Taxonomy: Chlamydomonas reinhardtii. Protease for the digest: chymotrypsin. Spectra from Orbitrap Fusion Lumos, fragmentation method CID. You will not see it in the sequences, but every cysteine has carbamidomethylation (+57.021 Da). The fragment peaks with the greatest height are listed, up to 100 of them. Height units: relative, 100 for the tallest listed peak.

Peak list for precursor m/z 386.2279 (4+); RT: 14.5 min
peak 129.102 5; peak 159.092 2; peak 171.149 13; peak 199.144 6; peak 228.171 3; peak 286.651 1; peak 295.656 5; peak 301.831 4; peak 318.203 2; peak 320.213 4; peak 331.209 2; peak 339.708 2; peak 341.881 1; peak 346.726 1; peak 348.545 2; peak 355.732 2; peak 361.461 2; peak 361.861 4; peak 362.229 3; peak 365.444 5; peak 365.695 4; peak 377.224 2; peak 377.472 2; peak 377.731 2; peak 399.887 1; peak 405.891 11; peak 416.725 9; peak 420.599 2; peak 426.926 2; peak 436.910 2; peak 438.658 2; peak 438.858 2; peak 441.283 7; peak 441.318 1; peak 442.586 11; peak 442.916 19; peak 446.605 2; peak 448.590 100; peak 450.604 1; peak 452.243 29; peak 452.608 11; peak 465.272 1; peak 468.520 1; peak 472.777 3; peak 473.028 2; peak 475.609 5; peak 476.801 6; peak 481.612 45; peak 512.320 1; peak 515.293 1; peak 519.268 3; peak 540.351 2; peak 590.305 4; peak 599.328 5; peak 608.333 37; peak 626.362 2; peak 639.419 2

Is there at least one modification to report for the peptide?
No, none to report.

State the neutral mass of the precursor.
The neutral mass is 1540.882 Da, from (m/z − 1.00728) × 4.

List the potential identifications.
1. VVKPSKAGGKATRGW (99%)

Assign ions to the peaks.
immonium W at 159.092; a2 at 171.149; b2 at 199.144; int(VK) at 228.171; y5-H2O++ at 286.651; y5++ at 295.656; y9+++ at 301.831; b10+++ at 318.203; b6++ at 320.213; b11+++ at 341.881; b7-H2O++ at 346.726; b7++ at 355.732; y14++++ at 361.461; y12+++ at 405.891; y8++ at 416.725; int(KPSK) at 441.283; b14+++ at 446.605; y13+++ at 448.590; y9++ at 452.243; b10++ at 476.801; y14+++ at 481.612; b11++ at 512.320; y4 at 519.268; y5 at 590.305; y12-H2O++ at 599.328; y12++ at 608.333; b6 at 639.419